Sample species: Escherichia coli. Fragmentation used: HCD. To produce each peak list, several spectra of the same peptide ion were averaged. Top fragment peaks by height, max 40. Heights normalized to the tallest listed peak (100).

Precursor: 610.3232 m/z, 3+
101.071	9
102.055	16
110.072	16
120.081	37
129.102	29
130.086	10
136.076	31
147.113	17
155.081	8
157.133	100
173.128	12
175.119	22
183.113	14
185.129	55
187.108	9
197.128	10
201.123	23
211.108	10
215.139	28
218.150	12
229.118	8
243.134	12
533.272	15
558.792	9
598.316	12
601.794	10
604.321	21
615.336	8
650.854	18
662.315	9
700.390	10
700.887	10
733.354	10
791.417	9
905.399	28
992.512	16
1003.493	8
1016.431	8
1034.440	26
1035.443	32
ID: QATEVALLVDHSKFDR
How sure: 90%
PTMs: none
Elemental formula: C80H129N23O26
Intensity explained: 24%
Cleavages seen: 6 of 15
Identified fragments:
101.071 → a1
102.055 → imm. E
110.072 → imm. H
120.081 → imm. F
175.119 → y1
558.792 → y9 2+
604.321 → precursor-H2O 3+
615.336 → y10 2+
650.854 → y11 2+
700.390 → y12 2+
700.887 → y12 2+ M+1
1003.493 → y8